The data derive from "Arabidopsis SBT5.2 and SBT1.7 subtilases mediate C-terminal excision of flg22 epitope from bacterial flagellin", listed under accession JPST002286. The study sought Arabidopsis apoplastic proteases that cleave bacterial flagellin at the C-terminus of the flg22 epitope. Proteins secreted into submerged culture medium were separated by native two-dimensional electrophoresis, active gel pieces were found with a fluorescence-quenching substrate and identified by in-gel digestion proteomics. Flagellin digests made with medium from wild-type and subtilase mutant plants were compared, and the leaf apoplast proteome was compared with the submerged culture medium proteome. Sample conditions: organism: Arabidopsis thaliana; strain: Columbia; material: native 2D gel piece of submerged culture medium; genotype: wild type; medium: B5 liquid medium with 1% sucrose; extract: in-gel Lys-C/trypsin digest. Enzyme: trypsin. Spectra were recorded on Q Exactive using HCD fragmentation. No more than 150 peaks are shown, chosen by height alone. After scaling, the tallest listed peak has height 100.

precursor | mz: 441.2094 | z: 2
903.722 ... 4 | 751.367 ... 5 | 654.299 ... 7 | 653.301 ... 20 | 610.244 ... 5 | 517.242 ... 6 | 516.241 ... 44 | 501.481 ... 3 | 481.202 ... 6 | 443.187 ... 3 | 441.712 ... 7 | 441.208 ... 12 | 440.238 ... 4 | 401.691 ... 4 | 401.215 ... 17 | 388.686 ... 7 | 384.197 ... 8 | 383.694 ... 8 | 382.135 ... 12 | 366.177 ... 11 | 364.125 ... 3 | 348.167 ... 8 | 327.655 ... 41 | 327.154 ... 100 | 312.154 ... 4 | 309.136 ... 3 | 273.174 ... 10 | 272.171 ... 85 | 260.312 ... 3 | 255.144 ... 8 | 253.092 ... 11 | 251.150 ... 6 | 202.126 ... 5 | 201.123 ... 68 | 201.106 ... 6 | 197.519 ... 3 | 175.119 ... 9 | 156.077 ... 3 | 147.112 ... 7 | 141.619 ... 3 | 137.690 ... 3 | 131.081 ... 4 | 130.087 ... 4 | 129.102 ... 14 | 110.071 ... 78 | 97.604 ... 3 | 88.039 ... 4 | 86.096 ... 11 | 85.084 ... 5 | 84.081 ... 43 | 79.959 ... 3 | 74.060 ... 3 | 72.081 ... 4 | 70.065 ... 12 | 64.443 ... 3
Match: DIHDEPR
Match confidence: high, 99%
PTMs: none; Molecular formula: C36H56N12O14; Monoisotopic mass: 880.4039 Da; Precursor mass error: +0.4 ppm; Share of listed intensity explained: 81%; Backbone bonds with an ion: 6 of 6; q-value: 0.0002; Observed mass: 880.404 Da
Annotation: 175.12: y1; 272.17: y2; 401.22: y3; 516.24: y4; 653.30: y5; 327.15: y5^2+; 383.69: y6^2+; 366.18: b3; 481.20: b4; 610.24: b5; 255.14: y2-NH3; 348.17: b3-H2O; 88.04: a1; 201.12: a2; 441.21: parent^2+; 251.15: int IH; 253.09: int HD; 364.13: int HDE-H2O; 382.14: int HDE; 70.07: imm P; 86.10: imm L/I; 110.07: imm H; 202.13: a2 iso1; 273.17: y2 iso1; 327.66: y5^2+ iso1; 384.20: y6^2+ iso1; 441.71: parent^2+ iso1; 517.24: y4 iso1; 654.30: y5 iso1